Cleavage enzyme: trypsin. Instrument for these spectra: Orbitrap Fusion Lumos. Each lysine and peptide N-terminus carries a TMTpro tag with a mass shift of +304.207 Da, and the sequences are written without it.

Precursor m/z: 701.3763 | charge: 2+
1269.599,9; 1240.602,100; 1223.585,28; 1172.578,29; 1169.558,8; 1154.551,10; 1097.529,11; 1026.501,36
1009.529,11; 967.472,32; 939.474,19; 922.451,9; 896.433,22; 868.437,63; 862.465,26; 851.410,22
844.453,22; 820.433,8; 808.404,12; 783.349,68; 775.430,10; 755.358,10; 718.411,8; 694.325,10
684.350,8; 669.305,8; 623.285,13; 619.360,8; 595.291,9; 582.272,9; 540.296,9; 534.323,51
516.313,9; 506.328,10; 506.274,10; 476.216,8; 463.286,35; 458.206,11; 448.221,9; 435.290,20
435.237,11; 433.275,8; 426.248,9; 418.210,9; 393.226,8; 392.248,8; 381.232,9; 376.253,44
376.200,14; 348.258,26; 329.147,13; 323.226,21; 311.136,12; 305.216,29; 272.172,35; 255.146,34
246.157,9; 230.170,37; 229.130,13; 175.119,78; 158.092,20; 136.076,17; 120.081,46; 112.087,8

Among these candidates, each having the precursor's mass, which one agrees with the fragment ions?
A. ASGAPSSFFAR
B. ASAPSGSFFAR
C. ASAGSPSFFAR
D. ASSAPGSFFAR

Option B: ASAPSGSFFAR.

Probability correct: 99%
Labelled peaks: 175.119 y1, 868.437 y8, 534.323 b3, 120.081 Imm-F, 376.253 b1, 1026.501 y10, 463.286 b2, 305.216 cleaved tag, 348.258 a1, 862.465 b7, 851.410 y8-NH3, 844.453 b7-H2O, 158.092 y1-NH3, 435.290 a2, 939.474 y9, 376.200 y3-NH3, 229.130 y2-NH3, 623.285 internal PSGSFF, 329.147 internal PSGS, 1009.529 b8, 506.328 a3, 775.430 b6, 922.451 y9-NH3, 540.296 y4, 246.157 y2, 516.313 b3-H2O, 112.087 Imm-R-NH3, 718.411 b5, 393.226 y3, 476.216 internal PSGSF, 684.350 y6